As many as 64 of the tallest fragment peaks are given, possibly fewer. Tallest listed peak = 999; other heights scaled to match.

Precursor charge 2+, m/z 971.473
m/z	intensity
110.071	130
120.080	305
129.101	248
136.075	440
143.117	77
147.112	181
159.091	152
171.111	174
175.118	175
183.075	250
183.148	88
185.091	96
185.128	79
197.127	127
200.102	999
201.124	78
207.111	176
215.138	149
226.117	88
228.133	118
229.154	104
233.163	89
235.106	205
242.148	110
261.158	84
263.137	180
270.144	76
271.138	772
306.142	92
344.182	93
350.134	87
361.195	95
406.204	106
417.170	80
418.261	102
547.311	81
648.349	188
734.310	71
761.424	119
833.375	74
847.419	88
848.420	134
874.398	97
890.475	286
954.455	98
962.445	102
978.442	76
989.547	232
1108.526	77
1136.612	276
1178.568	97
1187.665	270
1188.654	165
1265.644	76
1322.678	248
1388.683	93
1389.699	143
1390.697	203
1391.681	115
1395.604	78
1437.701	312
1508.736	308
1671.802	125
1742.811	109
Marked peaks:
147.112	y1 +K
418.261	y4 +ASL
547.311	y5 +E
648.349	y6 +T
761.424	y7 +L
890.475	y8 +E
989.547	y9 +V
1136.612	y10 +F
1265.644	y11 +E
1322.678	y12 +G
1437.701	y13 +N(deam)
1508.736	y14 +A
1671.802	y15 +Y
1742.811	y16 +A
200.102	b2 +AQ
271.138	b3 +A
129.101	y1-H2O
183.075	b2-NH3
417.170	b4-NH3
197.127	int LT-H2O
201.124	int SL
207.111	int AY-CO
215.138	int LT
235.106	int AY
306.142	int AYA
344.182	int ELT
350.134	int YAN(deam)
120.080	F immonium
136.075	Y immonium
Peptide candidates:
- AQAYAN(deam)GEFVELTEASLK (firm)
Chemical formula: C86H132N20O31
Share of listed intensity explained: 63%
Backbone bonds with an ion: 14 of 17
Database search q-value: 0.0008
Precursor neutral mass: 1940.931 Da

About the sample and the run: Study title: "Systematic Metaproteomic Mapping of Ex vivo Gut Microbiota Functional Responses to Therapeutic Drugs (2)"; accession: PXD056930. Recorded for this sample: organism: human gut metagenome; material: feces (ex vivo cultured gut microbiota). The digestion used trypsin. Measured on Orbitrap Exploris 480 (HCD).